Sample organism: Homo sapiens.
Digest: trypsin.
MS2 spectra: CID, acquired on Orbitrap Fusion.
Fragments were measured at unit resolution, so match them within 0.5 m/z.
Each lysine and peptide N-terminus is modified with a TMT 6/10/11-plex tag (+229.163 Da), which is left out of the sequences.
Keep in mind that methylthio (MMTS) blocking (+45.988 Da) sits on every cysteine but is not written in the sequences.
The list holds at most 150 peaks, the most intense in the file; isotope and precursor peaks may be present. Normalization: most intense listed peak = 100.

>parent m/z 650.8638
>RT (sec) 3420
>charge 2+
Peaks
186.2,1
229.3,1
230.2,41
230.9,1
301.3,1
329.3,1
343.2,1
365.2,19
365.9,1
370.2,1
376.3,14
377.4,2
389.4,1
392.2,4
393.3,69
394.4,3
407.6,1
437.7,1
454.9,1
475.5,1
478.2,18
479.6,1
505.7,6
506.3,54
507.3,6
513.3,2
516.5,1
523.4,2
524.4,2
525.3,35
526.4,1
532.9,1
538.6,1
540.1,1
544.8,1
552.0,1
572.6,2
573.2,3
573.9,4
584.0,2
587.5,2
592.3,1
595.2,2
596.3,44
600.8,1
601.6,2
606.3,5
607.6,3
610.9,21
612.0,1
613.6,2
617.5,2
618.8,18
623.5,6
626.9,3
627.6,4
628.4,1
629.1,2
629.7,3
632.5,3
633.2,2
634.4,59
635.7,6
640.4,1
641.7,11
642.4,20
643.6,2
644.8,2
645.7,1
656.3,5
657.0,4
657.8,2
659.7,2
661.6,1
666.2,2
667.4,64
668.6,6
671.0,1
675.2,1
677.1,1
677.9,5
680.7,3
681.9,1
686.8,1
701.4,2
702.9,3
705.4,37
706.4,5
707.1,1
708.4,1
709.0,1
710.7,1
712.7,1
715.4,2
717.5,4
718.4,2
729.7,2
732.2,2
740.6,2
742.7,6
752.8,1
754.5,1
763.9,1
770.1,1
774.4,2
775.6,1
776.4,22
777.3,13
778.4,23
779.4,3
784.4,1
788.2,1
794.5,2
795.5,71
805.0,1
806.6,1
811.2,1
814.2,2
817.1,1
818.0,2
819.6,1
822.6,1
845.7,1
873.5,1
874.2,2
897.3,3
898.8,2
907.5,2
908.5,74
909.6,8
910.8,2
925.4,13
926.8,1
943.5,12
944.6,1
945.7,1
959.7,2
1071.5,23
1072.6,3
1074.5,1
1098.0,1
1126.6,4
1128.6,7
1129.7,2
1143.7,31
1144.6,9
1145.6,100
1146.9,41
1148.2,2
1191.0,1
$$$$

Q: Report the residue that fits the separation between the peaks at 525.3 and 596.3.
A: The two peaks differ by 71.0; this matches alanine (A), residue mass 71.0.

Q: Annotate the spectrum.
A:
376.3,y1
525.3,y2
596.3,y3
667.4,y4
795.5,y5
908.5,y6
393.3,b1
506.3,b2
634.4,b3
705.4,b4
776.4,b5
925.4,b6
778.4,y5-17
365.2,a1
478.2,a2
641.7,precursor-18(2+)
377.4,y1+i
394.4,b1+i
526.4,y2+i
668.6,y4+i
706.4,b4+i
777.3,b5+i
779.4,y5-17+i
909.6,y6+i

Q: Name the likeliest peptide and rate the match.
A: YIQAACK
Match confidence: confident, 99%

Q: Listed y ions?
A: y1, y2, y3, y4, y5 and y6.

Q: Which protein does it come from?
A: Clathrin heavy chain 2 (CLTCL1, P53675), residues 731 to 737 (shared; other genes: 1).